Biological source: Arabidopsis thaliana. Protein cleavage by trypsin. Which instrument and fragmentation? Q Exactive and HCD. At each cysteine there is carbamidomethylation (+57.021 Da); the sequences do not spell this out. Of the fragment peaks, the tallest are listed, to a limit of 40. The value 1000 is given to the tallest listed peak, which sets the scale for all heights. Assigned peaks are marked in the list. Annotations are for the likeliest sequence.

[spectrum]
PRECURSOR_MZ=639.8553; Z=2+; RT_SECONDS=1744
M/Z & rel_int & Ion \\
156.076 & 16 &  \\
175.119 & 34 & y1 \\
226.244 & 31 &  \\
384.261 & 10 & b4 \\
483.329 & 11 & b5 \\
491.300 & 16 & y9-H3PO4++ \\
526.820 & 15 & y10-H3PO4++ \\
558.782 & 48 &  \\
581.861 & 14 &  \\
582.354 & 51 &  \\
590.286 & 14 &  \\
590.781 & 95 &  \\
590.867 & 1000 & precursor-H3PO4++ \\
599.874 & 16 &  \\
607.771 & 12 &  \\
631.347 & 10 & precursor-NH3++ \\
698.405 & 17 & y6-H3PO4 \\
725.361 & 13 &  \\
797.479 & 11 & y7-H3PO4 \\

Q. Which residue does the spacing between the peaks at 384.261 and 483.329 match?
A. The observed gap, 99.068, agrees with the residue mass of valine (V), 99.068.

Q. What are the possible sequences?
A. KAALVLNAS(+79.97)RR
P(correct): 99%

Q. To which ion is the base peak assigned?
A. What appears at m/z 590.867 is precursor-H3PO4++, namely the whole peptide after loss of phosphoric acid.

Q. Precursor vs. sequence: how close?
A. The m/z calculates to 639.8557, so the error is -0.7 ppm.

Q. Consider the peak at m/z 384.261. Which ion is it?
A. The peak at m/z 384.261 belongs to b4, i.e. the first 4 residues (KAAL), charge 1+.

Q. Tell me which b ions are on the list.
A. b4 and b5.